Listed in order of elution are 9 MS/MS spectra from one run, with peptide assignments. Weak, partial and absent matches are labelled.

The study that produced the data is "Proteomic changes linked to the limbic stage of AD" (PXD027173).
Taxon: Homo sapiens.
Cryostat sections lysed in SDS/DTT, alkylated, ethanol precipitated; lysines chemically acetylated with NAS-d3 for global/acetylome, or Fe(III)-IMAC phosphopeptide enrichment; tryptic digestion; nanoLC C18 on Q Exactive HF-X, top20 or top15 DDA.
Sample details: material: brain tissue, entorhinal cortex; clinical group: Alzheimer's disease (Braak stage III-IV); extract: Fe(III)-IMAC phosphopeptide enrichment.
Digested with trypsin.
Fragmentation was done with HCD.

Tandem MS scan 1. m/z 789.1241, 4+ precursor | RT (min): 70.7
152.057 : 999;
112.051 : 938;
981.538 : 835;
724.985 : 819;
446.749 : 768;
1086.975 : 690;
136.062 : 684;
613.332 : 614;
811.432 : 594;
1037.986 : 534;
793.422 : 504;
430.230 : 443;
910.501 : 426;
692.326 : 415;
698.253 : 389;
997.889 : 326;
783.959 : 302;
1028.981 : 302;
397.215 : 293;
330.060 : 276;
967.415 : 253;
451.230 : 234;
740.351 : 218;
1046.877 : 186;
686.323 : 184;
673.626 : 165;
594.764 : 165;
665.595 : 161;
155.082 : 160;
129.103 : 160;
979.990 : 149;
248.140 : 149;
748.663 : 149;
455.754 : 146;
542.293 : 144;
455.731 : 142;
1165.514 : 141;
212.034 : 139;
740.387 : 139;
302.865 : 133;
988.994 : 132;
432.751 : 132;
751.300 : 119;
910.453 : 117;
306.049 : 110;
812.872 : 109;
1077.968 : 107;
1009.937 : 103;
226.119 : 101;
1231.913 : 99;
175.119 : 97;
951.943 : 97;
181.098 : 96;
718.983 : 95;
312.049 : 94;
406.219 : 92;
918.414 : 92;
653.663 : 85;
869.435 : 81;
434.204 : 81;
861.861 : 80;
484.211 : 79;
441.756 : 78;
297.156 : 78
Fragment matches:
y4 430.230
y9 967.415
y9^2+ 484.211
y11 +PT 1165.514
y16^2+ 861.861
y19^2+ +PAQ 1009.937
y19^3+ 673.626
y21^2+ +PG 1086.975
y21^3+ 724.985
y22^3+ +A 748.663
b6 542.293
b7 +A 613.332
b9 +PT 811.432
b9^2+ 406.219
b10 +V 910.501
b10^2+ 455.754
b11 +A 981.538
b18^2+ 793.422
y1-H2O 129.103
y9-H3PO4 869.435
y16-H3PO4^2+ 812.872
y21-H3PO4^2+ 1037.986
y21-H2O^2+ 1077.968
b9-H2O^2+ 397.215
b10-H2O^2+ 446.749
internal PG 155.082
internal QP 226.119
internal PAQ 297.156
internal PGPAQ 451.230
Plausible peptides:
  KAEAAAAPTVAPGPAQPGHVS(+79.97)PTPATTS(+79.97)PGEK, moderate, 65%
  KAEAAAAPTVAPGPAQPGHVS(+79.97)PTPAT(+79.97)TSPGEK, very weak, 10%
  KAEAAAAPTVAPGPAQPGHVS(+79.97)PTPATT(+79.97)SPGEK, very weak, 10%
  another sequence or form, very weak, 15%
Localization is not certain.

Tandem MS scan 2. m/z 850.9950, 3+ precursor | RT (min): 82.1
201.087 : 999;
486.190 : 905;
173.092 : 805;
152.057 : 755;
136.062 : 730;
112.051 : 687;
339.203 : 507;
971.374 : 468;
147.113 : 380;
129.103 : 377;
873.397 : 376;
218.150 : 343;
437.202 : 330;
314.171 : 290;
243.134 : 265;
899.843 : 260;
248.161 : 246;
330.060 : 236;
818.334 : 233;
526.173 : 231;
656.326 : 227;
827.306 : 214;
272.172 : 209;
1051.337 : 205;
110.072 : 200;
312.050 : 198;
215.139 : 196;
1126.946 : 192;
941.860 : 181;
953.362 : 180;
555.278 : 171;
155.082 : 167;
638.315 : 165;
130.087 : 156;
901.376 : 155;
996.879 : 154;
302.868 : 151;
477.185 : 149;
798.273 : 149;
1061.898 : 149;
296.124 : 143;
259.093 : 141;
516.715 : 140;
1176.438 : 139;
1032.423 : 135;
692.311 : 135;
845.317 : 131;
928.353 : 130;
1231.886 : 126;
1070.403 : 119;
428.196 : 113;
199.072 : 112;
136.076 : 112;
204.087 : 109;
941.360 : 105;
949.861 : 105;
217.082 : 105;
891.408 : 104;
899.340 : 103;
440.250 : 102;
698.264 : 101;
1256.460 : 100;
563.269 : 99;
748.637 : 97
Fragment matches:
y1 +K 147.113
y2 +A 218.150
y9 971.374
y9^2+ 486.190
b2 +ES 217.082
b5 +PLQ 555.278
b6 +T 656.326
y1-H2O 129.103
y1-NH3 130.087
y9-H3PO4 873.397
y9-H2O 953.362
y9-H3PO4^2+ 437.202
y9-H2O^2+ 477.185
y17-H3PO4^2+ 899.340
y18-H3PO4^2+ 949.861
b2-H2O 199.072
b3-H2O 296.124
b6-H2O 638.315
prec-H3PO4^3+ 818.334
prec-NH3^3+ 845.317
internal PLQ 339.203
internal PLQT 440.250
Plausible peptides:
  ESPLQTPTEDGS(+79.97)EEPGSETS(+79.97)DAK, very weak, 30%
  ESPLQTPTEDGS(+79.97)EEPGSET(+79.97)SDAK, very weak, 20%
  ESPLQTPTEDGS(+79.97)EEPGS(+79.97)ETSDAK, very weak, 15%
  ESPLQTPT(+79.97)EDGSEEPGSETS(+79.97)DAK, very weak, 10%
  another sequence or form, very weak, 25%
Localization is not certain.

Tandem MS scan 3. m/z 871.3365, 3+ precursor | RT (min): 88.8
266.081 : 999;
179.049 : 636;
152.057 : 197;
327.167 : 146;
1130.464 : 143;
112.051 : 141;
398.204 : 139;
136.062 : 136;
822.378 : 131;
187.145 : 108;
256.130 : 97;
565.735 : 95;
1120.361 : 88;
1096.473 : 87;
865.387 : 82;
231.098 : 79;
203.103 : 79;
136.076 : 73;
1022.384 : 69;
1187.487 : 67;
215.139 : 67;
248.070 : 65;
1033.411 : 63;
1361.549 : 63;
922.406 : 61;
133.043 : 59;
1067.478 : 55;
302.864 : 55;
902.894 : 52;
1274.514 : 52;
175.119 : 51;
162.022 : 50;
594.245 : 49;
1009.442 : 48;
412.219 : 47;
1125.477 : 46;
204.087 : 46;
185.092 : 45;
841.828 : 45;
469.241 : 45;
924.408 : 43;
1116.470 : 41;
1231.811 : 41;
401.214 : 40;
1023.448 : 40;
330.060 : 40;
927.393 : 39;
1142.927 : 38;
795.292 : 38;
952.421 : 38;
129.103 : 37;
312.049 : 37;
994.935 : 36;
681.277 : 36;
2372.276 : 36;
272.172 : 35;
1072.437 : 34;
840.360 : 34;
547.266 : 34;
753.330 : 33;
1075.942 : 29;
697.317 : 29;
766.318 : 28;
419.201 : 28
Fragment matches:
y1 +C(+57.02) 179.049
y2 +S 266.081
y9 1033.411
y10 +P 1130.464
y10^2+ 565.735
y11 +G 1187.487
y11^2+ 594.245
y12 +S 1274.514
y13 +S 1361.549
y13^2+ 681.277
b2 +TL 215.139
y2-H2O 248.070
b4-H3PO4 412.219
b7-H3PO4 795.292
b10-H2O 1120.361
a2 187.145
imm(C(cam)) 133.043
Plausible peptides:
  TLS(+79.97)QSS(+79.97)ESGTLSSGPPGHTM(+15.99)EVSC(+57.02), very weak, 25%
  TLS(+79.97)QS(+79.97)SESGTLSSGPPGHTM(+15.99)EVSC(+57.02), very weak, 20%
  TLS(+79.97)QSSES(+79.97)GTLSSGPPGHTM(+15.99)EVSC(+57.02), very weak, 10%
  TLSQS(+79.97)S(+79.97)ESGTLSSGPPGHTM(+15.99)EVSC(+57.02), very weak, 10%
  another sequence or form, very weak, 35%
Localization is not certain.

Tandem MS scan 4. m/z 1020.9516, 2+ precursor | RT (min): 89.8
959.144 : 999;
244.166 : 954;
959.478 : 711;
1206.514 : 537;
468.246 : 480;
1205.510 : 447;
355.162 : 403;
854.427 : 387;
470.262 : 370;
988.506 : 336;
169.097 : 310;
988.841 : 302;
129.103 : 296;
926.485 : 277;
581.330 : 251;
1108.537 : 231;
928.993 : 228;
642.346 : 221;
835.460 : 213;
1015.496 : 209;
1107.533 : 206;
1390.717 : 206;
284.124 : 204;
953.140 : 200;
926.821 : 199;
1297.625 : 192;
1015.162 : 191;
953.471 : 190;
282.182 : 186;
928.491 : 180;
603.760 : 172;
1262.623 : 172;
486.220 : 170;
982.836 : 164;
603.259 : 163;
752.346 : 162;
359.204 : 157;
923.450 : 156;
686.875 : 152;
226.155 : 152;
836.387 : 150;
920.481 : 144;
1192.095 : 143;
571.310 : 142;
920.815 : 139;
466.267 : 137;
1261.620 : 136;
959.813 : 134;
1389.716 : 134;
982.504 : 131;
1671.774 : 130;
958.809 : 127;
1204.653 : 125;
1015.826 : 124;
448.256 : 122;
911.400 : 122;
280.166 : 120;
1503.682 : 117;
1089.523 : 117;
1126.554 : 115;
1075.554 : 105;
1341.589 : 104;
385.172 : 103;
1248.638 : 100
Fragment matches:
y3 +PSR 359.204
y8 911.400
b4 385.172
b5 +T 486.220
Plausible peptides:
  (-17.03)-QSSVTSQSQDVANLSS(+79.97)PSR, weak, 45%
  (-17.03)-QSSVTSQSQDVANLS(+79.97)SPSR, very weak, 10%
  another sequence or form, weak, 45%
Localization is not certain.

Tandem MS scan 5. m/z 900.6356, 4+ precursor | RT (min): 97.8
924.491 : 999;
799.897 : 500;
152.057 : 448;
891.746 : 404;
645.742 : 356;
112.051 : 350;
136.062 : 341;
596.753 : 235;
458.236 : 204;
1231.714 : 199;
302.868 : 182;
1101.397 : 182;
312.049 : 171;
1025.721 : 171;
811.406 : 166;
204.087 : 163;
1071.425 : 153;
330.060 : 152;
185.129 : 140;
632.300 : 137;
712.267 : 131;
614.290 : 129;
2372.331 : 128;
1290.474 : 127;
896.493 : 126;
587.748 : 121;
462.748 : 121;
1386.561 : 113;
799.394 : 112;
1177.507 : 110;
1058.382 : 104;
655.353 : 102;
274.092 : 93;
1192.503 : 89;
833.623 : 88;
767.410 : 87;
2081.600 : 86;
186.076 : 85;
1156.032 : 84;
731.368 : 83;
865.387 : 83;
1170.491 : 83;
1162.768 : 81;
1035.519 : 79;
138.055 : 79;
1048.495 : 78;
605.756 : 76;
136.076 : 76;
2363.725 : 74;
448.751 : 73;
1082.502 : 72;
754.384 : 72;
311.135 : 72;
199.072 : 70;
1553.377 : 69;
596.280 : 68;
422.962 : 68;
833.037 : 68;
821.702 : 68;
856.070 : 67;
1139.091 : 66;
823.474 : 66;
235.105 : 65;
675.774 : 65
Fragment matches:
y4 458.236
y6 +SS 632.300
y7 +V 731.368
y12 1290.474
y12^2+ 645.742
b8 754.384
b9 +G 811.406
b10 +L 924.491
b10^2+ 462.748
y6-H2O 614.290
y12-H3PO4 1192.503
y12-H3PO4^2+ 596.753
y28-NH3^2+ 1386.561
b24-NH3^2+ 1082.502
a10 896.493
Plausible peptides:
  SAGRPDAVGLPGPGGSEDTASDVSEPS(+79.97)GS(+79.97)AVSSPGER, very weak, 25%
  SAGRPDAVGLPGPGGSEDTASDVSEPSGS(+79.97)AVSS(+79.97)PGER, very weak, 15%
  SAGRPDAVGLPGPGGSEDTASDVSEPS(+79.97)GSAVSS(+79.97)PGER, very weak, 5%
  SAGRPDAVGLPGPGGSEDTASDVSEPSGS(+79.97)AVS(+79.97)SPGER, very weak, 5%
  another sequence or form, weak, 50%
Localization is not certain.

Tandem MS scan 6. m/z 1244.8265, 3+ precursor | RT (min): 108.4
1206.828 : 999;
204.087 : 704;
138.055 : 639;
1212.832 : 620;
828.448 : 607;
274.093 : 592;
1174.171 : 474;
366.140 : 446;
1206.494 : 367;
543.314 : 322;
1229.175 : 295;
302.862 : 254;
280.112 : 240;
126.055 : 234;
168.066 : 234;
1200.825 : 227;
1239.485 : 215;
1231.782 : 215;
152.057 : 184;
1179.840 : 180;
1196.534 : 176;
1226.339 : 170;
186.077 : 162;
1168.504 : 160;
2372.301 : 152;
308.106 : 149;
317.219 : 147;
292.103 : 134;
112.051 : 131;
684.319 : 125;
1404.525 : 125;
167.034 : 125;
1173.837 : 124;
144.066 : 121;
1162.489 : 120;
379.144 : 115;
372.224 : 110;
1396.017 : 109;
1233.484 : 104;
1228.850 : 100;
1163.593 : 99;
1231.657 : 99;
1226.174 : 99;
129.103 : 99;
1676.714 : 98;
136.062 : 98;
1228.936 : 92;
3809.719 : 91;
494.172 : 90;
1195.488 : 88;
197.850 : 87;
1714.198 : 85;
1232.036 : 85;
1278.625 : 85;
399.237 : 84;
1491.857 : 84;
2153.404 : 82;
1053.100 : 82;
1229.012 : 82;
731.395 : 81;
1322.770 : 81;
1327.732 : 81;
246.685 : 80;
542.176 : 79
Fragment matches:
y3 +GIK 317.219
y5 +PE 543.314
y7 +ST 731.395
y8 +P 828.448
y11 +TSF 1163.593
y12 +D 1278.625
b2 +C(+57.02)F 308.106
b3 +A 379.144
b4 +D 494.172
y1-H2O 129.103
a2 280.112
Plausible peptides:
  C(+57.02)FADS(+79.97)LEQTNHEKDS(+79.97)ESSNDDTSFPSTPEGIK, very weak, 20%
  C(+57.02)FADS(+79.97)LEQTNHEKDSES(+79.97)SNDDTSFPSTPEGIK, very weak, 20%
  C(+57.02)FADS(+79.97)LEQTNHEKDSESS(+79.97)NDDTSFPSTPEGIK, very weak, 15%
  C(+57.02)FADS(+79.97)LEQT(+79.97)NHEKDSESSNDDTSFPSTPEGIK, very weak, 10%
  another sequence or form, very weak, 35%
Localization is not certain.

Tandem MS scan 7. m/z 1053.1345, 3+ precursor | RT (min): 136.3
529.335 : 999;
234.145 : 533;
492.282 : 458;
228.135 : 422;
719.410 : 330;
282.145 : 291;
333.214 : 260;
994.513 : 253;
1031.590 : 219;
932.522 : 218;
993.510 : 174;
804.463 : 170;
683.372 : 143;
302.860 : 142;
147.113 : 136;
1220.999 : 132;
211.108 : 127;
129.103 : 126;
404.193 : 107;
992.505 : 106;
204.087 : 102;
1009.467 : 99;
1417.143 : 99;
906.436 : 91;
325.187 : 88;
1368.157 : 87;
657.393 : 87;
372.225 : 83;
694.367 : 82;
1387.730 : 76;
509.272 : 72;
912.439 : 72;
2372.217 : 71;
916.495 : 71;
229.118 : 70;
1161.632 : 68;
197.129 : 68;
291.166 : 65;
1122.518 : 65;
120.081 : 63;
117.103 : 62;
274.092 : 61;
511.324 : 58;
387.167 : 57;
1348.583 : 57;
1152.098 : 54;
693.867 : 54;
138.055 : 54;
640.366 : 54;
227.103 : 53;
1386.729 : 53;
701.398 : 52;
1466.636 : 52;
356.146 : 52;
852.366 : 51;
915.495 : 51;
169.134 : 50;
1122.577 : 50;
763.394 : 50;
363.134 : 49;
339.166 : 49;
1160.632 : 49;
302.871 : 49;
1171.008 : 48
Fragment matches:
y1 +K 147.113
y2 +S 234.145
y3 +V 333.214
y5 +PV 529.335
y6 +Q 657.393
y7 +F 804.463
y8 +Q 932.522
y9 +V 1031.590
y10 +E 1160.632
y12 +PE 1386.729
y12^2+ 693.867
b2 +VQ 228.135
b3 +P 325.187
b5 +PS 509.272
b7 +PL 719.410
y1-H2O 129.103
y5-H2O 511.324
y6-NH3 640.366
y8-NH3 915.495
y21-H3PO4^2+ 1171.008
b2-NH3 211.108
b7-H2O 701.398
internal PV-CO 169.134
internal PV 197.129
internal PE 227.103
internal EV 229.118
internal PPS 282.145
internal PEE 356.146
internal QFQ 404.193
internal PPSPL 492.282
imm(F) 120.081
y12^2+ 13C 694.367
y10 13C 1161.632
y12 13C 1387.730
Plausible peptides:
  VQPPSPLPSSMDSNS(+79.97)S(+79.97)PEEVQFQPVVSK, very weak, 25%
  VQPPSPLPSSMDS(+79.97)NSS(+79.97)PEEVQFQPVVSK, very weak, 20%
  VQPPSPLPSS(+79.97)MDSNSS(+79.97)PEEVQFQPVVSK, very weak, 15%
  VQPPSPLPS(+79.97)SMDSNSS(+79.97)PEEVQFQPVVSK, very weak, 15%
  another sequence or form, very weak, 25%
Localization is not certain.

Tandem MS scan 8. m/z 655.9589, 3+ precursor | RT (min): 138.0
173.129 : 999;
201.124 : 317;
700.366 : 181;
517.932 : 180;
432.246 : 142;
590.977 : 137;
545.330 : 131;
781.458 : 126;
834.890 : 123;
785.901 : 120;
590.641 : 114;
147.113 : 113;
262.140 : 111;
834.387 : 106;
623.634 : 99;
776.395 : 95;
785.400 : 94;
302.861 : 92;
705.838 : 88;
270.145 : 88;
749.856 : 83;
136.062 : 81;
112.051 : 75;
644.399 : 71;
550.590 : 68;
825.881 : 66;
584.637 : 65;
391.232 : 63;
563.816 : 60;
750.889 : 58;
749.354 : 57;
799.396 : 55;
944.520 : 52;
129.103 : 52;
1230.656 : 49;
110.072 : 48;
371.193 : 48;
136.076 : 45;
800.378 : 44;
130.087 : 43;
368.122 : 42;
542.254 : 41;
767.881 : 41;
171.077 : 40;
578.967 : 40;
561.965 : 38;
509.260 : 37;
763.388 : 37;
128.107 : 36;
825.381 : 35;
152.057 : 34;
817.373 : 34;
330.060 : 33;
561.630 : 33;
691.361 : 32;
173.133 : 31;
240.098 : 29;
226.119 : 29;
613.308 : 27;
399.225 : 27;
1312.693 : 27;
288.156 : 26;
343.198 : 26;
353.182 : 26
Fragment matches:
y1 +K 147.113
y2 +D 262.140
y4 +GL 432.246
y5 +L 545.330
y6 +V 644.399
y7 +H 781.458
y7^2+ 391.232
y8 +Y 944.520
y12^2+ 705.838
y13^2+ +S 749.354
b2 +SL 201.124
b3 +S(+79.97) 368.122
y1-H2O 129.103
y1-NH3 130.087
y10-H3PO4^2+ 563.816
y12-H3PO4 1312.693
y13-H3PO4^2+ 700.366
y14-H3PO4^2+ 750.889
y15-H3PO4^2+ 834.387
b3-H3PO4 270.145
b4-H3PO4 371.193
a2 173.129
internal LGLD 399.225
imm(H) 110.072
imm(Y) 136.076
y13^2+ 13C 749.856
y15-H3PO4^2+ 13C 834.890
Plausible peptides:
  SLS(+79.97)TSGES(+79.97)LYHVLGLDK, strong, 95%

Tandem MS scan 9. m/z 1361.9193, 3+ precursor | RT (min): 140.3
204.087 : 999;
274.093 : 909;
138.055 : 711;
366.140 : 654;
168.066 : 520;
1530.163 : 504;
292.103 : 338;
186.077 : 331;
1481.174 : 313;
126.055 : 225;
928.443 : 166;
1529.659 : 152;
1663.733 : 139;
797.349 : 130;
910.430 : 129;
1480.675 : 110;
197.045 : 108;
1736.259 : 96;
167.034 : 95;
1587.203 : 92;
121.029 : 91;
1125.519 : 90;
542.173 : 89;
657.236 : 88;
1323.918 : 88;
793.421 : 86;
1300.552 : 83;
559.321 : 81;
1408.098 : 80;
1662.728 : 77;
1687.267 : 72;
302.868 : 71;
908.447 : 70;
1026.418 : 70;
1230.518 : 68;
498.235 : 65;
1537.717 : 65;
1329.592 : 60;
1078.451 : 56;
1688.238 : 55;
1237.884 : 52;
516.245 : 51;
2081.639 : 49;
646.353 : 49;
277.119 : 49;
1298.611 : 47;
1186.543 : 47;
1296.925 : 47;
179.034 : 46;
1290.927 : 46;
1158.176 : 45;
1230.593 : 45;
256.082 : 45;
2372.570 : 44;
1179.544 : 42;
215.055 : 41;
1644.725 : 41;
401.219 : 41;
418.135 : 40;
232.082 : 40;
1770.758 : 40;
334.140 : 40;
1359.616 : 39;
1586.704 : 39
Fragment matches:
y5 559.321
y6 +S 646.353
y7 +F 793.421
y8 +D 908.447
y10 +YD 1186.543
y14 1662.728
y27^2+ 1529.659
b2 +EF 277.119
b3 +G 334.140
b9 1026.418
y14-H2O 1644.725
y27-H3PO4^2+ 1480.675
b5-H3PO4 516.245
b9-H3PO4 928.443
y27-H3PO4^2+ 13C 1481.174
y27^2+ 13C 1530.163
y14 13C 1663.733
Plausible peptides:
  EFGIS(+79.97)PSDIPFSQGSGSRPDLS(+79.97)PSYEYDDFSPSVTR, weak, 45%
  EFGIS(+79.97)PSDIPFS(+79.97)QGSGSRPDLSPSYEYDDFSPSVTR, very weak, 10%
  EFGIS(+79.97)PSDIPFSQGS(+79.97)GSRPDLSPSYEYDDFSPSVTR, very weak, 10%
  EFGIS(+79.97)PSDIPFSQGSGS(+79.97)RPDLSPSYEYDDFSPSVTR, very weak, 5%
  another sequence or form, very weak, 30%
Localization is not certain.